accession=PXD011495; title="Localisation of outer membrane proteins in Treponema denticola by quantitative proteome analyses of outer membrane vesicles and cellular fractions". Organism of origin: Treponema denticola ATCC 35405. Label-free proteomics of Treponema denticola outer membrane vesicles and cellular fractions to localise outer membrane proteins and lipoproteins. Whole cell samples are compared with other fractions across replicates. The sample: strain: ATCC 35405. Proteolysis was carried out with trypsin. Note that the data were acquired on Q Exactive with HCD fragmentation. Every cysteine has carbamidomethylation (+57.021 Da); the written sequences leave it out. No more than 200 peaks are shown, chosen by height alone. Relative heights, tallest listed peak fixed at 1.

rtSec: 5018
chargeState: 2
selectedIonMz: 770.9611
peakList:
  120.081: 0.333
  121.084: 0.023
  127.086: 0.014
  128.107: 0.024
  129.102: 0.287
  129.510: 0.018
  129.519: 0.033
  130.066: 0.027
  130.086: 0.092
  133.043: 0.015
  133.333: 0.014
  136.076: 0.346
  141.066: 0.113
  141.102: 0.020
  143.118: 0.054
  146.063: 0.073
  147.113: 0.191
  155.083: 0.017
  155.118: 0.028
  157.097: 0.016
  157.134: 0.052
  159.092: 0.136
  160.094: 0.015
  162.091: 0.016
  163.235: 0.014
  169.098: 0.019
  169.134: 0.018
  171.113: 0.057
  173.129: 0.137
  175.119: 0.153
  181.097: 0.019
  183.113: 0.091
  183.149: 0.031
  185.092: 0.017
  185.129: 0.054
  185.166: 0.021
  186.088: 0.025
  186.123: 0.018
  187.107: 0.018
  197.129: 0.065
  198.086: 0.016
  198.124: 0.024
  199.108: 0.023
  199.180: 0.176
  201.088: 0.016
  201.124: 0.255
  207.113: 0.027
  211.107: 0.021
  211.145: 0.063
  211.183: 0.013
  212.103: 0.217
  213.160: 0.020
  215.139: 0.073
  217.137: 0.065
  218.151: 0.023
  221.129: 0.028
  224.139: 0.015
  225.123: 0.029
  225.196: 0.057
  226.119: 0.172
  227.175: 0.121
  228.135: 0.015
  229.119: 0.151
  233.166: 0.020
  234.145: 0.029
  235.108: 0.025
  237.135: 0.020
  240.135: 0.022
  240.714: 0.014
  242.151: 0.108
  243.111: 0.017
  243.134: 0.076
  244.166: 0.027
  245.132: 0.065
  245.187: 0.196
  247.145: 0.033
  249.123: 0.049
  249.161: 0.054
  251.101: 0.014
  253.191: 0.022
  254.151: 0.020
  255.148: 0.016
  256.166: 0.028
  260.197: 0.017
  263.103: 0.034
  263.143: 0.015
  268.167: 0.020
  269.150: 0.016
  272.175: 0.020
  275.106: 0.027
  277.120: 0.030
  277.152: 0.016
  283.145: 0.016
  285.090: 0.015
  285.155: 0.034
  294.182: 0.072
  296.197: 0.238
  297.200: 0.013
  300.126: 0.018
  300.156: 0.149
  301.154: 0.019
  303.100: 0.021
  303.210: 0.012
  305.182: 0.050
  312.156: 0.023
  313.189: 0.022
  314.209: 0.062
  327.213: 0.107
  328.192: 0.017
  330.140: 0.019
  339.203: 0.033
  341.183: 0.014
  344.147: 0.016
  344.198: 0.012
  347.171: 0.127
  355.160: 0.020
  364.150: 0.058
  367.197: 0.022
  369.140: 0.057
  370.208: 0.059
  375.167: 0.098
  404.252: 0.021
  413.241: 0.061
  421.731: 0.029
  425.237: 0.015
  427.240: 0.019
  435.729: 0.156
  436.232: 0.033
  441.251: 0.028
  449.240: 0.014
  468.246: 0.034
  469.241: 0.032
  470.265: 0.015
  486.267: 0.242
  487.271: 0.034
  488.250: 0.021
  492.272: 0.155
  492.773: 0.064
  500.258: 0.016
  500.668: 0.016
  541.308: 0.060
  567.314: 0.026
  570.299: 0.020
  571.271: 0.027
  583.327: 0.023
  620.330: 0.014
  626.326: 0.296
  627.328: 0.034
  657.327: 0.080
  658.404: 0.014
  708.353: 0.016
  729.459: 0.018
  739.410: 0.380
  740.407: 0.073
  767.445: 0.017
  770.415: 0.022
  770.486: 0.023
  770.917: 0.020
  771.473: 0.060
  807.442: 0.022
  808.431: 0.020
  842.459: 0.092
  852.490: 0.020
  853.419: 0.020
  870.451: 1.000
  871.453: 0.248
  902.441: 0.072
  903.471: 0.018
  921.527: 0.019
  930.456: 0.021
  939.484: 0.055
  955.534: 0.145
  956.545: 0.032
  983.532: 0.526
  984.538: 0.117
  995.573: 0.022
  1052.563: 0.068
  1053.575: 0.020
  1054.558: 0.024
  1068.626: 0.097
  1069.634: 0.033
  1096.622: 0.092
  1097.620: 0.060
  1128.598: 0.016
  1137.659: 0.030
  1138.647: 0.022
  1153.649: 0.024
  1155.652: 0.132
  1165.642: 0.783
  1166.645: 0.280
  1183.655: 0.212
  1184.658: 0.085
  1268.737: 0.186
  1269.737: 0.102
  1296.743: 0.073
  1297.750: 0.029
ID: GIRPSDIMLLSILL [99%]
PTMs: none
Error: +1.2 ppm
Cleavages seen: 9 of 13
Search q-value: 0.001
Protein's organism: Treponema denticola
Residues whose order the peaks leave open: G1-I2, P4-D6
Interpreted peaks: 870.451 is b(8); 1165.642 is b(11)-H2O; 983.532 is b(9); 739.410 is b(7); 626.326 is b(6); 1166.645 is b(11)-H2O M+1; 871.453 is b(8) M+1; 296.197 is internal-LLS-H2O; 1183.655 is b(11); 245.187 is y(2); 1268.737 is a(12); 435.729 is b(8)++; 492.272 is b(9)++; 955.534 is a(9); 1155.652 is a(11); 227.175 is y(2)-H2O; 984.538 is b(9) M+1; 327.213 is b(3); 1269.737 is a(12) M+1; 1068.626 is a(10); 842.459 is a(8); 1096.622 is b(10); 1184.658 is b(11) M+1; 657.327 is internal-PSDIML; 1296.743 is b(12); 740.407 is b(7) M+1; 492.773 is b(9)++ M+1; 314.209 is internal-LLS; 1097.620 is b(10) M+1; 370.208 is b(7)++; 171.113 is b(2); 143.118 is a(2); 627.328 is b(6) M+1; 436.232 is b(8)++ M+1; 1069.634 is a(10) M+1; 956.545 is a(9) M+1; 1297.750 is b(12) M+1; 583.327 is b(11)-H2O++; 853.419 is b(8)-NH3; 297.200 is internal-LLS-H2O M+1